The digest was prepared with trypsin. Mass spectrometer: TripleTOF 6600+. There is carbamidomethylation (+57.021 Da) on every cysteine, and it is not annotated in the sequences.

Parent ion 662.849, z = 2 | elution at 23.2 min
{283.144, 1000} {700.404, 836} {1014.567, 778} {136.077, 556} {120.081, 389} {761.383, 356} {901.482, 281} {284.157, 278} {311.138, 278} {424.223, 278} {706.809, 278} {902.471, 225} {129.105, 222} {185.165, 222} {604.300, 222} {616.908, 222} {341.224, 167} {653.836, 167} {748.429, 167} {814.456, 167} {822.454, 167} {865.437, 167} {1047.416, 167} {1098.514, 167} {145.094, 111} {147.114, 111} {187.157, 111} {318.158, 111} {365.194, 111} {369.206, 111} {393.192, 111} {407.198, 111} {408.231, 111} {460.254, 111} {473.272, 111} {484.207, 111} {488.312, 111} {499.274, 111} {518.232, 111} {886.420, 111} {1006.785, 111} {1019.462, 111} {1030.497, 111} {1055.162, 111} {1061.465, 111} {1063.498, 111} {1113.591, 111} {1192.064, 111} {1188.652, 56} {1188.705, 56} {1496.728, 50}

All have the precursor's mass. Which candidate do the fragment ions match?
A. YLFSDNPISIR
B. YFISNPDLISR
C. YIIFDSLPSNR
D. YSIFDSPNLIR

Candidate B. Matched b and y ions: 4 for A, 7 for B, 0 for C and 1 for D.

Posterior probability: 0.99
Matched peaks:
120.081,Imm-F
136.077,Imm-Y
283.144,a2
311.138,b2
424.223,b3
488.312,y4
499.274,y9-NH3^2
653.836,p-H2O^2
700.404,y6
814.456,y7
901.482,y8
1014.567,y9